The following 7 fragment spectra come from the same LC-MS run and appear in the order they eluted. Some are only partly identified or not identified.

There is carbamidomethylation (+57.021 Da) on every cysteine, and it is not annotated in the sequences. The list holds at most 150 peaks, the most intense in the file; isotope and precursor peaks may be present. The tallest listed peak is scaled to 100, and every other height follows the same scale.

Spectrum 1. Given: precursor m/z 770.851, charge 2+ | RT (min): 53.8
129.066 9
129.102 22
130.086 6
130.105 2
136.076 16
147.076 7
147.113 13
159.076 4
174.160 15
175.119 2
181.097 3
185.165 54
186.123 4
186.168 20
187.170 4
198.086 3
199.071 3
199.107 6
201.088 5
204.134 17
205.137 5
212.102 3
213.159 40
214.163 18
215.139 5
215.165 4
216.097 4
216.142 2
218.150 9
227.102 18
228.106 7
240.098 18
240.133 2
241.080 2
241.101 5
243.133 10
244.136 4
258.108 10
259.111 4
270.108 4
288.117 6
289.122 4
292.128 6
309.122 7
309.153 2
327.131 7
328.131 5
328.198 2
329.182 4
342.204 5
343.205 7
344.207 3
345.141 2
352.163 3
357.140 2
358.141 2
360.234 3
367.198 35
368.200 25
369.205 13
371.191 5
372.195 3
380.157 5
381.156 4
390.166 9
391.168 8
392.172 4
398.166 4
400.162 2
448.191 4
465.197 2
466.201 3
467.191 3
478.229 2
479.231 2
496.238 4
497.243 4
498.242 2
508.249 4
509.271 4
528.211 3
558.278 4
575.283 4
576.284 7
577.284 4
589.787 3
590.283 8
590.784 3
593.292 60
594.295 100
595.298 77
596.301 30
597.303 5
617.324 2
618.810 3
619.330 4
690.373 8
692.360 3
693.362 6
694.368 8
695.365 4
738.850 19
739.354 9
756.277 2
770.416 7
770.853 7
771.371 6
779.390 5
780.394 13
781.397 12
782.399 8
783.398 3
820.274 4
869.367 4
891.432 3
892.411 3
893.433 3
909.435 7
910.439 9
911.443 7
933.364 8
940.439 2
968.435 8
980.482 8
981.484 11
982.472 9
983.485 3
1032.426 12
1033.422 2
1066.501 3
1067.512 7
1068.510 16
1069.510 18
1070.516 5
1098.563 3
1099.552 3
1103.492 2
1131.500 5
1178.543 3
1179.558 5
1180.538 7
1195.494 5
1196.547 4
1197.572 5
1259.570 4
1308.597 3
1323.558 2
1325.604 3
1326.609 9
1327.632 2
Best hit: (ac)-M(ox)DDREDLVYQAK
Probability: 70%
Close rivals: other - 30%
Measured neutral mass: 1539.687 Da
Fragment matches:
mz,ion
129.102,y1-H2O
130.086,y1-NH3
130.105,y1-H2O M+1
136.076,immonium Y
147.113,y1
218.150,y2
241.080,b2-CH4SO
328.198,y3-H2O
329.182,y3-NH3
467.191,b7 2+
509.271,y4
618.810,y10 2+
738.850,precursor-CH4SO 2+
739.354,precursor-CH4SO 2+ M+1
756.277,b6-CH4SO
770.853,precursor 2+
820.274,b6
869.367,b7-CH4SO
933.364,b7
968.435,b8-CH4SO
1032.426,b8
1033.422,b8 M+1
1131.500,b9-CH4SO
1195.494,b9
1323.558,b10

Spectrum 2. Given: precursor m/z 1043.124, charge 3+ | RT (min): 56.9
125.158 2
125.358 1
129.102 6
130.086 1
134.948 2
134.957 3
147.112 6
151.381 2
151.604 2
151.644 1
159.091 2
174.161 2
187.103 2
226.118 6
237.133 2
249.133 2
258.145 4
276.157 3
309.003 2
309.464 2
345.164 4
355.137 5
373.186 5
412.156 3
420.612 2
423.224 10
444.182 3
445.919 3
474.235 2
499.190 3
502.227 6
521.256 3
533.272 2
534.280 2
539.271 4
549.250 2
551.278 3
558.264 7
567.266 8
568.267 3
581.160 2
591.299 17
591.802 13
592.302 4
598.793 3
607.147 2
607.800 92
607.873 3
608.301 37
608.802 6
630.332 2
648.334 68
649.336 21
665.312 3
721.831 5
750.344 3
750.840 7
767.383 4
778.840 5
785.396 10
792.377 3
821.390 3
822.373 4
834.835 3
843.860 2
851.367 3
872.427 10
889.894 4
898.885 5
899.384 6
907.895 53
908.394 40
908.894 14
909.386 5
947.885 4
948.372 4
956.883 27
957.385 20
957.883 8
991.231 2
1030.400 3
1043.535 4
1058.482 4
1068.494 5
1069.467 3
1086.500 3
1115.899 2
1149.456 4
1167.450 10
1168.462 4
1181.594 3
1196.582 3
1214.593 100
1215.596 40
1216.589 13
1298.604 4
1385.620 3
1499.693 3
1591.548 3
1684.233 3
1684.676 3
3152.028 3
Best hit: none found
Measured neutral mass: 3126.350 Da

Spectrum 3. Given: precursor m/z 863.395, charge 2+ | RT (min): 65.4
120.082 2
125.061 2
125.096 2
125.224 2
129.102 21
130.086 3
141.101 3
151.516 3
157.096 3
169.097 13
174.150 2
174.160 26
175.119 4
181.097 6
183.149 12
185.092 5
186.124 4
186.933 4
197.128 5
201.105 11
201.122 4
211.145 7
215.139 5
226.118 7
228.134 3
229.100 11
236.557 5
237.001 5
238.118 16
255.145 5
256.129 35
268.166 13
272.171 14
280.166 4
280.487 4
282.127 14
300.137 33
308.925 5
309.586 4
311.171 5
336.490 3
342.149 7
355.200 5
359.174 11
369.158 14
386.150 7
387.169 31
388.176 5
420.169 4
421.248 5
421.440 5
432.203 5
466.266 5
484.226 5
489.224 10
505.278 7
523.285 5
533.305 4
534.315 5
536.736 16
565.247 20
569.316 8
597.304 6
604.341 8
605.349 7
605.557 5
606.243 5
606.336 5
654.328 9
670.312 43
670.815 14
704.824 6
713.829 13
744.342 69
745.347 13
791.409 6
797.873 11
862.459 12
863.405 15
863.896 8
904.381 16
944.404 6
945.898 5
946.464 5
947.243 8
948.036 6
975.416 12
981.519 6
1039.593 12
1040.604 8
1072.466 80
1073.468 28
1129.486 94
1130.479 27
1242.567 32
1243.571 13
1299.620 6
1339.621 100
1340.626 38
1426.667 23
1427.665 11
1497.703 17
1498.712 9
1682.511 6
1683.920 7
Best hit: none found
Measured neutral mass: 1724.775 Da

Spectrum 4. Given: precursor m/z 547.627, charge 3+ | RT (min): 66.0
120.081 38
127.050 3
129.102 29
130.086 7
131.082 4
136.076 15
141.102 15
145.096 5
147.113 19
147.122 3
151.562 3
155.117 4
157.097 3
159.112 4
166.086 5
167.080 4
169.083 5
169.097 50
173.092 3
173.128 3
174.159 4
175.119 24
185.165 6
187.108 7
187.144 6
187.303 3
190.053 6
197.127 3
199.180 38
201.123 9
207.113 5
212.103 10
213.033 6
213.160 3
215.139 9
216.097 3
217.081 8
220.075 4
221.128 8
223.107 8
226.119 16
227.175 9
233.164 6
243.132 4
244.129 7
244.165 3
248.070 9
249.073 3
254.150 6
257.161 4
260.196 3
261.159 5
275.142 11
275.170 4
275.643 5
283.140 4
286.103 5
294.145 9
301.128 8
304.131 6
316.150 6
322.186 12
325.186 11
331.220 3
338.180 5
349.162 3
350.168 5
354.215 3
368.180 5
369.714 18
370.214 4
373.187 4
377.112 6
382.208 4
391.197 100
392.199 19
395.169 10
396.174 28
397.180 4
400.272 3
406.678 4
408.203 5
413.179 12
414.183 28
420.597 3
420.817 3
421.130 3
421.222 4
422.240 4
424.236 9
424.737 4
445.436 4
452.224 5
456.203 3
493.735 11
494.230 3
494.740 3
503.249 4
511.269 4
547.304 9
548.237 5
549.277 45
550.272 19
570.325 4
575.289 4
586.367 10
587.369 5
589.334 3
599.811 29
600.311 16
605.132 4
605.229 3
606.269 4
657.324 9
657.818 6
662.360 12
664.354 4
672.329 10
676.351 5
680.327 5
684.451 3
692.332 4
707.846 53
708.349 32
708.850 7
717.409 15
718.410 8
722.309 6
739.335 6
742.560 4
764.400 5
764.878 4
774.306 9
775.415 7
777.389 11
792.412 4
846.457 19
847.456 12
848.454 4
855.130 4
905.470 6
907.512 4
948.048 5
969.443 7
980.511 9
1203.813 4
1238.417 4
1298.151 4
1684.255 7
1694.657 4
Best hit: IITDVIGNPEEERR
Probability: 95%
Taxon: Homo sapiens | Measured neutral mass: 1639.859 Da
Fragment matches:
mz,ion
175.119,y1
199.180,a2
227.175,b2
331.220,y2
408.203,y6 2+
493.735,y8 2+
550.272,y9 2+
599.811,y10 2+
600.311,y10 2+ M+1
657.324,y11 2+
707.846,y12 2+
708.349,y12 2+ M+1
708.850,y12 2+ M+2
969.443,y8-NH3

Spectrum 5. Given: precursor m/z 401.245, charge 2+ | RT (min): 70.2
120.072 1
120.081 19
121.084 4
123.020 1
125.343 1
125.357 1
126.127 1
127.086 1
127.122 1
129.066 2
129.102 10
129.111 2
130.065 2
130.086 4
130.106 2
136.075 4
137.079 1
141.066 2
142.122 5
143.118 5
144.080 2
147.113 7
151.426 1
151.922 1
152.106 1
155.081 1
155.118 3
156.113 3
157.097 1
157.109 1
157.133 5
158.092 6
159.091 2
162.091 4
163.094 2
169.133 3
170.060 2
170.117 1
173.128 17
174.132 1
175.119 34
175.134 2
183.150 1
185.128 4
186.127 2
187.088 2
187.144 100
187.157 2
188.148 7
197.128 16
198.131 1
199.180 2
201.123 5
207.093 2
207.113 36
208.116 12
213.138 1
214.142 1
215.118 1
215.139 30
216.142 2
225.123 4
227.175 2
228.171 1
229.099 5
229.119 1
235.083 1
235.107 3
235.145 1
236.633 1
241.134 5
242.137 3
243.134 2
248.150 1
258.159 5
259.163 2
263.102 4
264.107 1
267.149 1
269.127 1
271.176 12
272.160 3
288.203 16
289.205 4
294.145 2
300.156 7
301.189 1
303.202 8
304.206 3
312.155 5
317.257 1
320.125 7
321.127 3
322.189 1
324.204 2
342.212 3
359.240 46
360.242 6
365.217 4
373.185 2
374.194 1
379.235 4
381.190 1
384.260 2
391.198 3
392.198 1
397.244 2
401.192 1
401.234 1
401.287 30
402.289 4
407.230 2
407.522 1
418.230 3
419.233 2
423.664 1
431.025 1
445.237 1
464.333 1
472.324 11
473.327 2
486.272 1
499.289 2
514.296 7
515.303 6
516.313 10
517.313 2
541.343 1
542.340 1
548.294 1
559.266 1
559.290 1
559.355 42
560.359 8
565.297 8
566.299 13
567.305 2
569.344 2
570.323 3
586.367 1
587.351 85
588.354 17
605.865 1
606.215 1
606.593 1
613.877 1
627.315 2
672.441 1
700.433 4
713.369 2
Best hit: ELSIAIR
Probability: 95%
Measured neutral mass: 800.475 Da
Fragment matches:
mz,ion
157.109,y1-H2O
158.092,y1-NH3
175.119,y1
215.139,a2
216.142,a2 M+1
225.123,b2-H2O
243.134,b2
271.176,y2-NH3
272.160,int. SIA
288.203,y2
289.205,y2 M+1
312.155,b3-H2O
342.212,y3-NH3
359.240,y3
360.242,y3 M+1
472.324,y4
473.327,y4 M+1
541.343,y5-H2O
559.355,y5
560.359,y5 M+1
672.441,y6

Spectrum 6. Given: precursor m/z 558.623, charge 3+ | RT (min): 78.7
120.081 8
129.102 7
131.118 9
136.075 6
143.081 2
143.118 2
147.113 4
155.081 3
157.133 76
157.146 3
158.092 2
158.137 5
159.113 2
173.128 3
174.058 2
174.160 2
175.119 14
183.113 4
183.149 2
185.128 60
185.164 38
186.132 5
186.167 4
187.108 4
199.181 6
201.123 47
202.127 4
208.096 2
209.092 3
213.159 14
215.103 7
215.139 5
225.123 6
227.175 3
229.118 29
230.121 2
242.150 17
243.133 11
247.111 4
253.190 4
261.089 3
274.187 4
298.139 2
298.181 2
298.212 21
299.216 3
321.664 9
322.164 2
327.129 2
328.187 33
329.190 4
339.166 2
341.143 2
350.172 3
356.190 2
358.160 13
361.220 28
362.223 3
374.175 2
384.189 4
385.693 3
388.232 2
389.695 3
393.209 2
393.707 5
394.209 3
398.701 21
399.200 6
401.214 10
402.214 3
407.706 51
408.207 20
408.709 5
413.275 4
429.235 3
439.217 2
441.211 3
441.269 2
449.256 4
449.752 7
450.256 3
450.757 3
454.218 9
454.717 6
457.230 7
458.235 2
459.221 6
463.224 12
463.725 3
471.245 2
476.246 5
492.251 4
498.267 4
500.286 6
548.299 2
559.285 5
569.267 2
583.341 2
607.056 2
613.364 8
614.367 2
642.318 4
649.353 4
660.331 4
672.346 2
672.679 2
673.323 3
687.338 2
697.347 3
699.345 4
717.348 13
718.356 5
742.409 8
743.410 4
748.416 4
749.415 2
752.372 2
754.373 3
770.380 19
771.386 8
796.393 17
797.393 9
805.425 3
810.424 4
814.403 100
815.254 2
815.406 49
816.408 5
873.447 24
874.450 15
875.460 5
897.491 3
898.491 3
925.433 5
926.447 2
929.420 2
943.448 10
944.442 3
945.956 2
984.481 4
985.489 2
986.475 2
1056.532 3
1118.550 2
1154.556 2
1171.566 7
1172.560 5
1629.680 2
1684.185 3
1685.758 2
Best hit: unidentified
Measured neutral mass: 1672.847 Da

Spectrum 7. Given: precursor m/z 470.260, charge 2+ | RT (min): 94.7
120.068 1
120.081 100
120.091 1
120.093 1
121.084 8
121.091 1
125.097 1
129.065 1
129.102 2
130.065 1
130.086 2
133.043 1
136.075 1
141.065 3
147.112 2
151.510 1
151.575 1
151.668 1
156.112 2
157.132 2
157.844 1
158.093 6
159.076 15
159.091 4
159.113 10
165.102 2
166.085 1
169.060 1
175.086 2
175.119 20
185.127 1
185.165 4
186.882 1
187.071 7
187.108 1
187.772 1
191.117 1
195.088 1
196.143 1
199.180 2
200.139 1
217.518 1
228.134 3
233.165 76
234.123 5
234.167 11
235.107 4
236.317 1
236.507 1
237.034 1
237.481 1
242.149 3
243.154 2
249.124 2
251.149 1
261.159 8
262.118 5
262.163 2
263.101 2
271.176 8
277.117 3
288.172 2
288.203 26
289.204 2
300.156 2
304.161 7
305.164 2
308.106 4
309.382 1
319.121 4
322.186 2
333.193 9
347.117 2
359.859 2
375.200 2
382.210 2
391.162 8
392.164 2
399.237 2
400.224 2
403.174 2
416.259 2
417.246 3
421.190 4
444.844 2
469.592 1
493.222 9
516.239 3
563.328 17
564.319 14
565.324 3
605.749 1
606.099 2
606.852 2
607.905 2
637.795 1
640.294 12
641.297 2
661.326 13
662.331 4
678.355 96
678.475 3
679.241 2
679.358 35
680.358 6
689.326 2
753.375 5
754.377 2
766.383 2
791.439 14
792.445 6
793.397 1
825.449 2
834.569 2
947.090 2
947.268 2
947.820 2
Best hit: no confident match
Measured neutral mass: 938.505 Da

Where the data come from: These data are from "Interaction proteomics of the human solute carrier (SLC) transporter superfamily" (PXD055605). The material is from Homo sapiens. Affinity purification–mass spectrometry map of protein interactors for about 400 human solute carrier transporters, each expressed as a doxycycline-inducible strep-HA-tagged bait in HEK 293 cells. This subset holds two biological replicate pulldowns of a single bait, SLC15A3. Sample conditions: strain: HEK 293 Jump In T-REx; material: cells; genotype: overexpression of strep-HA-tagged SLC15A3; treatment: doxycycline induction; dose: 1 µg/mL doxycycline; time: 24 h induction; medium: high-glucose DMEM with 10% FBS; extract: StrepTactin affinity purification. The peptides result from digestion with trypsin. Measured on Q Exactive (HCD).